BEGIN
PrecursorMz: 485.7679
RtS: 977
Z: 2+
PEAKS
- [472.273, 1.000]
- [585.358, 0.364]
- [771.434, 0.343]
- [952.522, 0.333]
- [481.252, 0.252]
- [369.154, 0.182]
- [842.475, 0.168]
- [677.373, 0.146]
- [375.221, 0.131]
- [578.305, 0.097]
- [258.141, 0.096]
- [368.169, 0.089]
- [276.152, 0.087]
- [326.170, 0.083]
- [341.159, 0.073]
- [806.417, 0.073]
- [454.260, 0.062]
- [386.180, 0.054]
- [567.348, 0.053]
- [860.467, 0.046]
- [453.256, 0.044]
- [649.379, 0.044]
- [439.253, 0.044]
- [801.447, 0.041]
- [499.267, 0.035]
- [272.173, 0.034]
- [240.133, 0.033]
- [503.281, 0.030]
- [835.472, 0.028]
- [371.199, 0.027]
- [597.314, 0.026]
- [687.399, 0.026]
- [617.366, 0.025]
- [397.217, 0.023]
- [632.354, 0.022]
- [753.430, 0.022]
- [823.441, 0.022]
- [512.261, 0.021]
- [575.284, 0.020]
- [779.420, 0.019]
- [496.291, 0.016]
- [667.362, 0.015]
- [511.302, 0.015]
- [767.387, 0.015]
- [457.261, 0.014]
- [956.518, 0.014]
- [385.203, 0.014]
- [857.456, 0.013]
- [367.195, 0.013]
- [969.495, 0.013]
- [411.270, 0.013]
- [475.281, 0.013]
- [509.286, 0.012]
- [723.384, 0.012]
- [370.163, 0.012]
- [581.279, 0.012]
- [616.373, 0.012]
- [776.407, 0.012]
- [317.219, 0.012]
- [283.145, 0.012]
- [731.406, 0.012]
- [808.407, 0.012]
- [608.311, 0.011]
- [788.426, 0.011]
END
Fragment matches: 276.152 = y2 +EK | 375.221 = y3 +V | 472.273 = y4 +P | 585.358 = y5 +L | 771.434 = y6 +W | 842.475 = y7 +A | 386.180 = b3 +QAW | 499.267 = b4 +L | 258.141 = y2-18 | 454.260 = y4-18 | 567.348 = y5-18 | 753.430 = y6-18 | 368.169 = b3-18 | 369.154 = b3-17 | 481.252 = b4-18 | 578.305 = b5-18 | 677.373 = b6-18 | 806.417 = b7-18 | 326.170 = internal PVE | 439.253 = internal LPVE | 496.291 = internal WLPV
Shortlist:
1. QAWLPVEK [99%]
Formula: C46H71N11O12; Monoisotopic mass: 969.5284 Da; Error: -7.3 ppm; Matched intensity: 73%; Cleavages seen: 6 of 7; Observed mass: 969.521 Da; Cleavage: one end was not made by the enzyme

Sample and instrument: Digestion: trypsin. These spectra were measured on timsTOF Pro.